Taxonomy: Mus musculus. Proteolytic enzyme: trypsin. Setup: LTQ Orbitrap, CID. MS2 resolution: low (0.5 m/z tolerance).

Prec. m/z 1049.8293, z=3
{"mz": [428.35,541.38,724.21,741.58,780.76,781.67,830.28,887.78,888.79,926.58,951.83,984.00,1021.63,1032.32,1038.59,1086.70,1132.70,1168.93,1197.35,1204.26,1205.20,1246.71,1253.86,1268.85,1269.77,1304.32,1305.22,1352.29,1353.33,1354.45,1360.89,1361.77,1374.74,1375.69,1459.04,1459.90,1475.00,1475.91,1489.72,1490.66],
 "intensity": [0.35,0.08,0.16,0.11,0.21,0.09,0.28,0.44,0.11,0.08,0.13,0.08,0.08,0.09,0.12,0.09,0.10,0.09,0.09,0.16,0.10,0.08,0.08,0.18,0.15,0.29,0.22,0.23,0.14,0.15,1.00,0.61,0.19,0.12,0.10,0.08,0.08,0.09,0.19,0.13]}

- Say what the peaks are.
  428.35 = y4; 541.38 = y5; 741.58 = y7; 926.58 = y9; 1086.70 = y10; 1246.71 = y11; 1374.74 = y12; 1489.72 = y13; 984.00 = y17^2; 1132.70 = y19^2; 1197.35 = y20^2; 1253.86 = y21^2; 1475.00 = y25^2; 1021.63 = b9; 724.21 = b12^2; 780.76 = b13^2; 830.28 = b14^2; 887.78 = b15^2; 951.83 = b16^2; 1168.93 = b19^2; 1204.26 = b20^2; 1268.85 = b21^2; 1304.32 = b22^2; 1360.89 = b23^2; 1459.04 = b25^2; 1375.69 = y12 isotope; 1490.66 = y13 isotope

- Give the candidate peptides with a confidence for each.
  AQLESLIEHC(+57.02)HQLVDQC(+57.02)C(+57.02)NAEALPVGR (99%)